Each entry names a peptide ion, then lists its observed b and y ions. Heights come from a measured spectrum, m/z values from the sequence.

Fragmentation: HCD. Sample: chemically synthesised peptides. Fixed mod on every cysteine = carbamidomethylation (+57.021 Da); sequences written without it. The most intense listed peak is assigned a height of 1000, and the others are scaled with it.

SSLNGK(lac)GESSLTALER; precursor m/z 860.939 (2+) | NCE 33
- 175.071 ... 56 <b2>
- 175.119 ... 417 <y1>
- 288.155 ... 70 <b3>
- 304.162 ... 136 <y2>
- 417.246 ... 97 <y3>
- 459.220 ... 119 <b5>
- 488.283 ... 88 <y4>
- 589.330 ... 103 <y5>
- 702.414 ... 55 <y6>
- 716.357 ... 65 <b7>
- 789.446 ... 106 <y7>
- 817.423 ... 45 <y15++>
- 876.479 ... 327 <y8>
- 1005.521 ... 146 <y9>
- 1062.543 ... 1000 <y10>
- 1262.659 ... 234 <y11>
- 1319.680 ... 340 <y12>
- 1433.723 ... 92 <y13>

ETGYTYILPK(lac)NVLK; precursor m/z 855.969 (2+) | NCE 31
- 147.113 ... 74 <y1>
- 231.098 ... 86 <b2>
- 260.197 ... 58 <y2>
- 288.119 ... 165 <b3>
- 359.265 ... 10 <y3>
- 442.284 ... 12 <y7++>
- 451.182 ... 24 <b4>
- 473.308 ... 127 <y4>
- 552.230 ... 39 <b5>
- 580.358 ... 8 <y9++>
- 673.424 ... 31 <y5>
- 676.840 ... 7 <b11++>
- 715.293 ... 40 <b6>
- 770.477 ... 1000 <y6>
- 883.561 ... 447 <y7>
- 941.461 ... 31 <b8>
- 996.645 ... 275 <y8>
- 1038.514 ... 1 <b9>
- 1159.708 ... 168 <y9>
- 1238.630 ... 5 <b10>
- 1260.756 ... 162 <y10>
- 1423.820 ... 18 <y11>

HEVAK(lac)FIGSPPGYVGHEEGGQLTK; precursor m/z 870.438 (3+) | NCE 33
- 147.113 ... 187 <y1>
- 248.160 ... 261 <y2>
- 267.109 ... 556 <b2>
- 319.169 ... 65 <b5++>
- 361.245 ... 88 <y3>
- 366.177 ... 256 <b3>
- 392.703 ... 110 <b6++>
- 437.214 ... 212 <b4>
- 477.756 ... 75 <b8++>
- 499.749 ... 99 <y9++>
- 528.259 ... 68 <y10++>
- 603.346 ... 112 <y6>
- 637.330 ... 473 <b5>
- 732.389 ... 148 <y7>
- 736.362 ... 193 <y14++>
- 784.399 ... 632 <b6>
- 784.889 ... 1000 <y15++>
- 828.405 ... 95 <y16++>
- 861.431 ... 260 <y8>
- 897.483 ... 241 <b7>
- 913.458 ... 66 <y18++>
- 954.504 ... 128 <b8>
- 998.490 ... 108 <y9>
- 1041.536 ... 439 <b9>
- 1055.512 ... 459 <y10>
- 1154.580 ... 176 <y11>
- 1374.665 ... 165 <y13>
- 1471.718 ... 459 <y14>
- 1568.770 ... 324 <y15>
- 1712.824 ... 57 <y17>

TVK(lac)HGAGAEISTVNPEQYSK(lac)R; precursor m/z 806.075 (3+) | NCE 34
- 175.119 ... 197 <y1>
- 201.123 ... 78 <b2>
- 375.235 ... 163 <y2>
- 377.198 ... 18 <y5++>
- 397.711 ... 18 <b8++>
- 401.239 ... 32 <b3>
- 462.233 ... 173 <b9++>
- 462.267 ... 116 <y3>
- 490.246 ... 213 <y7++>
- 518.775 ... 109 <b10++>
- 538.298 ... 45 <b4>
- 547.267 ... 23 <y8++>
- 562.291 ... 25 <b11++>
- 595.320 ... 64 <b5>
- 625.330 ... 174 <y4>
- 666.357 ... 75 <b6>
- 723.378 ... 20 <b7>
- 753.389 ... 268 <y5>
- 794.416 ... 135 <b8>
- 882.432 ... 159 <y6>
- 923.458 ... 593 <b9>
- 979.484 ... 1000 <y7>
- 1036.542 ... 179 <b10>
- 1093.527 ... 619 <y8>
- 1121.553 ... 35 <b20++>
- 1123.574 ... 58 <b11>
- 1192.596 ... 118 <y9>
- 1224.622 ... 47 <b12>
- 1293.643 ... 54 <y10>
- 1323.690 ... 20 <b13>
- 1380.675 ... 58 <y11>
- 1437.733 ... 83 <b14>

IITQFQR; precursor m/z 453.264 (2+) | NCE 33
- 175.119 ... 133 <y1>
- 227.175 ... 96 <b2>
- 303.178 ... 33 <y2>
- 328.223 ... 7 <b3>
- 450.246 ... 134 <y3>
- 578.305 ... 140 <y4>
- 679.352 ... 1000 <y5>
- 792.436 ... 193 <y6>

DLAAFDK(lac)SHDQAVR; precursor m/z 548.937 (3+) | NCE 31
- 175.119 ... 359 <y1>
- 229.118 ... 1000 <b2>
- 274.187 ... 55 <y2>
- 300.155 ... 407 <b3>
- 345.224 ... 90 <y3>
- 363.188 ... 94 <y6++>
- 371.193 ... 84 <b4>
- 406.704 ... 81 <y7++>
- 473.283 ... 254 <y4>
- 506.762 ... 238 <y8++>
- 518.261 ... 22 <b5>
- 564.276 ... 474 <y9++>
- 588.310 ... 211 <y5>
- 633.288 ... 4 <b6>
- 637.810 ... 741 <y10++>
- 673.328 ... 544 <y11++>
- 686.312 ... 2 <b12++>
- 708.847 ... 810 <y12++>
- 725.369 ... 319 <y6>
- 735.847 ... 3 <b13++>
- 765.389 ... 5 <y13++>
- 812.401 ... 412 <y7>
- 833.404 ... 3 <b7>
- 1012.517 ... 107 <y8>
- 1127.544 ... 137 <y9>
- 1172.522 ... 14 <b10>
- 1274.612 ... 19 <y10>
- 1345.650 ... 1 <y11>